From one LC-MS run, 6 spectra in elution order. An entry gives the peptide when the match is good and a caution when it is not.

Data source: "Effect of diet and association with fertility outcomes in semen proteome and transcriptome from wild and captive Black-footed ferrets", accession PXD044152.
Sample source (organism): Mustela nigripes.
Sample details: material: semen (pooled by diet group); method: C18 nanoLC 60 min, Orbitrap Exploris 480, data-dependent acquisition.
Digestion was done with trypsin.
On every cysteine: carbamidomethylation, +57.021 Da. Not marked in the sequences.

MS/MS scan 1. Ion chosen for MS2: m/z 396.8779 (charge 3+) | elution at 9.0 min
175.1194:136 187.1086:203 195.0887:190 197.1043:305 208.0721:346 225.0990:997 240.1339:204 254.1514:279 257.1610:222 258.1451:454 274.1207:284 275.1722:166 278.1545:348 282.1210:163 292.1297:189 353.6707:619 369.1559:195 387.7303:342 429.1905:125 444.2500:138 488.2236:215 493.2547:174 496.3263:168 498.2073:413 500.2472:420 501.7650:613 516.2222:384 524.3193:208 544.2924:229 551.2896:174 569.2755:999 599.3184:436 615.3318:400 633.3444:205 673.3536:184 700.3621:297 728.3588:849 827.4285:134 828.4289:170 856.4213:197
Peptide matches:
  SVDRVEVEQK (high)
Mass error: -2.3 ppm | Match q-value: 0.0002
Matched peaks:
175.1194:136[?] 187.1086:203[b2] 195.0887:190[?] 197.1043:305[?] 208.0721:346[?] 225.0990:997[?] 240.1339:204[?] 254.1514:279[?] 257.1610:222[y2-H2O] 258.1451:454[y2-NH3] 274.1207:284[?] 275.1722:166[y2] 278.1545:348[?] 282.1210:163[?] 292.1297:189[?] 353.6707:619[?] 369.1559:195[?] 387.7303:342[?] 429.1905:125[?] 444.2500:138[y7++] 488.2236:215[?] 493.2547:174[y8-NH3++] 496.3263:168[?] 498.2073:413[?] 500.2472:420[?] 501.7650:613[y8++] 516.2222:384[?] 524.3193:208[?] 544.2924:229[?] 551.2896:174[y9++] 569.2755:999[?] 599.3184:436[?] 615.3318:400[?] 633.3444:205[?] 673.3536:184[?] 700.3621:297[?] 728.3588:849[?] 827.4285:134[?] 828.4289:170[?] 856.4213:197[?]

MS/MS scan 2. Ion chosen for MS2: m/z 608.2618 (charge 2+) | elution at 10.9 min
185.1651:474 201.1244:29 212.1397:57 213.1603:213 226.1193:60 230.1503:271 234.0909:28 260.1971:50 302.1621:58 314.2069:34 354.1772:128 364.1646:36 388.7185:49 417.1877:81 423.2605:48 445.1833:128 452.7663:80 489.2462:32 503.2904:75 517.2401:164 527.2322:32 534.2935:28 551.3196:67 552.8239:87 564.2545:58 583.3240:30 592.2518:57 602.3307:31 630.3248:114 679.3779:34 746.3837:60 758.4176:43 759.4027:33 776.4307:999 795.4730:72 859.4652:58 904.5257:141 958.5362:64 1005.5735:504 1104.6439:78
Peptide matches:
  CTAENIYCGK (low)
Matched peaks:
185.1651:474[?] 201.1244:29[?] 212.1397:57[?] 213.1603:213[?] 226.1193:60[?] 230.1503:271[?] 234.0909:28[a2] 260.1971:50[?] 302.1621:58[?] 314.2069:34[?] 354.1772:128[?] 364.1646:36[y3] 388.7185:49[?] 417.1877:81[?] 423.2605:48[?] 445.1833:128[?] 452.7663:80[?] 489.2462:32[?] 503.2904:75[?] 517.2401:164[?] 527.2322:32[y4] 534.2935:28[?] 551.3196:67[?] 552.8239:87[?] 564.2545:58[?] 583.3240:30[?] 592.2518:57[?] 602.3307:31[?] 630.3248:114[?] 679.3779:34[?] 746.3837:60[?] 758.4176:43[?] 759.4027:33[?] 776.4307:999[?] 795.4730:72[?] 859.4652:58[?] 904.5257:141[?] 958.5362:64[?] 1005.5735:504[?] 1104.6439:78[?]

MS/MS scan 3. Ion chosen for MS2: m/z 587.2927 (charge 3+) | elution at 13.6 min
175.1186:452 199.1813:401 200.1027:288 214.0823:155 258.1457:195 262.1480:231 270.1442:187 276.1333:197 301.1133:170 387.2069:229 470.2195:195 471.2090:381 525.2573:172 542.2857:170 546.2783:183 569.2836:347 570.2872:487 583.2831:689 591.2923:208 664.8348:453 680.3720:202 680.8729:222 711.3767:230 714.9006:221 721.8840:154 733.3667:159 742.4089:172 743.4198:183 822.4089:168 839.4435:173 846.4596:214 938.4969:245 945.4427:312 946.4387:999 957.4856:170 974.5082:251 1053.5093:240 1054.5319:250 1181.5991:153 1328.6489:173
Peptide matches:
  SGSSLFQDVQKPSHDK (high)
Mass error: +1.5 ppm | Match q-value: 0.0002
Matched peaks:
175.1186:452[?] 199.1813:401[?] 200.1027:288[y3++] 214.0823:155[b3-H2O] 258.1457:195[?] 262.1480:231[?] 270.1442:187[?] 276.1333:197[?] 301.1133:170[b4-H2O] 387.2069:229[?] 470.2195:195[?] 471.2090:381[?] 525.2573:172[?] 542.2857:170[?] 546.2783:183[?] 569.2836:347[?] 570.2872:487[?] 583.2831:689[y5] 591.2923:208[y10++] 664.8348:453[y11++] 680.3720:202[?] 680.8729:222[?] 711.3767:230[y6] 714.9006:221[?] 721.8840:154[?] 733.3667:159[?] 742.4089:172[?] 743.4198:183[?] 822.4089:168[y7-NH3] 839.4435:173[y7] 846.4596:214[?] 938.4969:245[y8] 945.4427:312[?] 946.4387:999[?] 957.4856:170[?] 974.5082:251[?] 1053.5093:240[?] 1054.5319:250[?] 1181.5991:153[y10] 1328.6489:173[y11]

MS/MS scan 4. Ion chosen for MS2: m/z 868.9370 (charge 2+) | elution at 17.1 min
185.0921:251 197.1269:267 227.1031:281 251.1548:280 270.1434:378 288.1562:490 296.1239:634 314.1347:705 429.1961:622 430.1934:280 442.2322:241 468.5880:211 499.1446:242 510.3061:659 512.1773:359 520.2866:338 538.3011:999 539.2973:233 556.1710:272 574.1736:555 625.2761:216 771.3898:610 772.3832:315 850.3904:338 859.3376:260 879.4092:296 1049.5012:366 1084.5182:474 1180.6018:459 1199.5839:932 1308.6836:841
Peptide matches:
  STVLHPEDSTLKPSEP (high)
Mass error: -2.0 ppm | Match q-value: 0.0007
Matched peaks:
185.0921:251[internal-PS] 197.1269:267[?] 227.1031:281[y2-H2O] 251.1548:280[?] 270.1434:378[b3-H2O] 288.1562:490[b3] 296.1239:634[?] 314.1347:705[y3-H2O] 429.1961:622[y4] 430.1934:280[?] 442.2322:241[internal-KPSE] 468.5880:211[?] 499.1446:242[?] 510.3061:659[a5] 512.1773:359[?] 520.2866:338[b5-H2O] 538.3011:999[b5] 539.2973:233[?] 556.1710:272[?] 574.1736:555[?] 625.2761:216[?] 771.3898:610[?] 772.3832:315[?] 850.3904:338[?] 859.3376:260[?] 879.4092:296[?] 1049.5012:366[b10-H2O] 1084.5182:474[y10-H2O] 1180.6018:459[b11] 1199.5839:932[y11] 1308.6836:841[b12]

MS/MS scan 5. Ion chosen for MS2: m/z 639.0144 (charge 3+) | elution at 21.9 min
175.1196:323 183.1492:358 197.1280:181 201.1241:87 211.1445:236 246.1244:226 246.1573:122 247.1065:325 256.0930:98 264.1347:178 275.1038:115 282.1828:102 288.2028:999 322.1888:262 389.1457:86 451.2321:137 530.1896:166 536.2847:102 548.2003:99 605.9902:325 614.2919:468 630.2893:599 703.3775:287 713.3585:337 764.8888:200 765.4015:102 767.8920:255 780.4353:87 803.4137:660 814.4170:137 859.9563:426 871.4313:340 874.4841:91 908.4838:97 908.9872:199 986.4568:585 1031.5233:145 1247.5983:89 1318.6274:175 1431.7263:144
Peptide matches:
  VPLAESLKPEYREDIR (high)
Mass error: +0.2 ppm | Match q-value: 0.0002
Matched peaks:
175.1196:323[y1] 183.1492:358[?] 197.1280:181[b2] 201.1241:87[?] 211.1445:236[?] 246.1244:226[?] 246.1573:122[?] 247.1065:325[?] 256.0930:98[?] 264.1347:178[?] 275.1038:115[?] 282.1828:102[internal-PLA] 288.2028:999[y2] 322.1888:262[?] 389.1457:86[?] 451.2321:137[?] 530.1896:166[?] 536.2847:102[?] 548.2003:99[?] 605.9902:325[y15+++] 614.2919:468[?] 630.2893:599[?] 703.3775:287[y11++] 713.3585:337[?] 764.8888:200[?] 765.4015:102[?] 767.8920:255[y12++] 780.4353:87[?] 803.4137:660[y13++] 814.4170:137[b14++] 859.9563:426[y14++] 871.4313:340[?] 874.4841:91[?] 908.4838:97[y15++] 908.9872:199[y15++ 13C] 986.4568:585[?] 1031.5233:145[?] 1247.5983:89[?] 1318.6274:175[?] 1431.7263:144[?]
Apparently also in the isolation window: QYDGTVYEFR [z=2] - y2 322.19, y3 451.23, y4 614.29, y5 713.36, y7 871.43, y8 986.46

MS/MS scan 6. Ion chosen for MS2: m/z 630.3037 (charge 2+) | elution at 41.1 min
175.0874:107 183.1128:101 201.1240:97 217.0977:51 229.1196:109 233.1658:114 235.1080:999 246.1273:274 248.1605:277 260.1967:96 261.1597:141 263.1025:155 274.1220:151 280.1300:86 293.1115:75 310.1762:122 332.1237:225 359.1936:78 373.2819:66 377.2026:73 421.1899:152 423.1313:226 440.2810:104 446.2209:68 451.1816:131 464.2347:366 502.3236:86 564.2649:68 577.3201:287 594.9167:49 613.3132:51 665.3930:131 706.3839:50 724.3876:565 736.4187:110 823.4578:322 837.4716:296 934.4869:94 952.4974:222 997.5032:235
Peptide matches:
  DFCLFLSETK (very high)
Mass error: +2.0 ppm | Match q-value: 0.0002
Matched peaks:
175.0874:107[?] 183.1128:101[internal-LS-H2O] 201.1240:97[internal-LS] 217.0977:51[?] 229.1196:109[?] 233.1658:114[internal-LF-CO] 235.1080:999[a2] 246.1273:274[internal-CL-CO] 248.1605:277[y2] 260.1967:96[?] 261.1597:141[internal-LF] 263.1025:155[b2] 274.1220:151[internal-CL] 280.1300:86[?] 293.1115:75[?] 310.1762:122[?] 332.1237:225[?] 359.1936:78[y3-H2O] 373.2819:66[?] 377.2026:73[y3] 421.1899:152[internal-FCL] 423.1313:226[b3] 440.2810:104[?] 446.2209:68[y4-H2O] 451.1816:131[?] 464.2347:366[y4] 502.3236:86[?] 564.2649:68[?] 577.3201:287[y5] 594.9167:49[?] 613.3132:51[?] 665.3930:131[?] 706.3839:50[y6-H2O] 724.3876:565[y6] 736.4187:110[?] 823.4578:322[?] 837.4716:296[y7] 934.4869:94[?] 952.4974:222[?] 997.5032:235[y8]